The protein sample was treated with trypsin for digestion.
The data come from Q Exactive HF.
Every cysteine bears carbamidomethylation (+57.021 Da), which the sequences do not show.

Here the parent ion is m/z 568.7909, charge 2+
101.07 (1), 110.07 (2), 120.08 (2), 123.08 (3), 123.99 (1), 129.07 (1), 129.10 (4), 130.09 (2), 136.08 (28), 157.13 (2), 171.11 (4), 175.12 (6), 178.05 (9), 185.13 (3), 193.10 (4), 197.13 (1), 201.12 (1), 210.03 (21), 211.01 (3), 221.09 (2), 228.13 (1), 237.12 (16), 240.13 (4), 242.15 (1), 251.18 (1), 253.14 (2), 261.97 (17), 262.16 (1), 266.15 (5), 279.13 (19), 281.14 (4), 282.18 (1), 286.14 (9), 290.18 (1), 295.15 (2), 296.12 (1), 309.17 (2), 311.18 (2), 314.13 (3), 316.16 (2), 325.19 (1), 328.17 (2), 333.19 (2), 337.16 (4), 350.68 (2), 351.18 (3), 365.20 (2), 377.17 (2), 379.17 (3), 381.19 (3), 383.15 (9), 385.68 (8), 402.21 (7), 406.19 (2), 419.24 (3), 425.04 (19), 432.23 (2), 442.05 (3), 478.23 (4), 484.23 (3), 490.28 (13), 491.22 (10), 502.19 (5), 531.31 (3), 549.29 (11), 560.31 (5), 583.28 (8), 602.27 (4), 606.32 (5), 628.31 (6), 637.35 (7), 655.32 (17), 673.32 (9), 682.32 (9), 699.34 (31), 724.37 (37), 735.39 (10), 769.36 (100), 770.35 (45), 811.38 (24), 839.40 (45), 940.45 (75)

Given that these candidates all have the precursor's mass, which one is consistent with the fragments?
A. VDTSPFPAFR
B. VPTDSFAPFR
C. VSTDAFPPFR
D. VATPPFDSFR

B. Number of matched b and y ions: 3 for A, 8 for B, 2 for C and 2 for D.

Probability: 0.99
Marked peaks:
120.08  immonium F
175.12  y1
197.13  b2
296.12  int(PTD-H2O)
314.13  int(PTD)
402.21  y3-NH3
419.24  y3
490.28  y4
637.35  y5
724.37  y6
839.40  y7
940.45  y8